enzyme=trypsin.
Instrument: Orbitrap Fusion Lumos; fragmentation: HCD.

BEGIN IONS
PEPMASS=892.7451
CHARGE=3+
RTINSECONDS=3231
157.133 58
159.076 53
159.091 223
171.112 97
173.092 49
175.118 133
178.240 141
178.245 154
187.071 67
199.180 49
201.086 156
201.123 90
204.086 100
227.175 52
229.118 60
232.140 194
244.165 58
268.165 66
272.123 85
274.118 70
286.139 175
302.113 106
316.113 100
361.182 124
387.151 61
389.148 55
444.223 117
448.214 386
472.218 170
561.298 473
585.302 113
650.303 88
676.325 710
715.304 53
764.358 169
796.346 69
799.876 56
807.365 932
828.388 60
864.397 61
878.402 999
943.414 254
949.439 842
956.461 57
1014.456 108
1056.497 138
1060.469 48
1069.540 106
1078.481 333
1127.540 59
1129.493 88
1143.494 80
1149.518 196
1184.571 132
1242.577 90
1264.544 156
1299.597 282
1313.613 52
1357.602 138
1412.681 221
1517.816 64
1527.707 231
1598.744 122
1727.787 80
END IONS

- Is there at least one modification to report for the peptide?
  No, nothing to report.

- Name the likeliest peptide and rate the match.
  * AVDWIFSHIDDLDAEAAMDISEGR, 0.99

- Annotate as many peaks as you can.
  DA-CO internal: 159.076
immonium W: 159.091
b(2)+: 171.112
AE-CO internal: 173.092
y(1)+: 175.118
DA internal: 187.071
AE internal: 201.086
IS internal: 201.123
ID internal: 229.118
y(2)+: 232.140
AEA internal: 272.123
DW-CO internal: 274.118
b(3)+: 286.139
DW internal: 302.113
DAE internal: 316.113
y(3)+: 361.182
DAEA internal: 387.151
AAMD internal: 389.148
a(4)+: 444.223
y(4)+: 448.214
b(4)+: 472.218
y(5)+: 561.298
b(5)+: 585.302
b(11)++: 650.303
y(6)+: 676.325
b(13)++: 764.358
b(14)++: 799.876
y(7)+: 807.365
b(15)++: 864.397
y(8)+: 878.402
y(9)+: 949.439
b(8)+: 956.461
y(10)-H2O+: 1060.469
b(9)+: 1069.540
y(10)+: 1078.481
y(11)+: 1149.518
b(10)+: 1184.571
y(12)+: 1264.544
b(11)+: 1299.597
b(12)+: 1412.681
b(13)+: 1527.707
b(14)+: 1598.744
b(15)+: 1727.787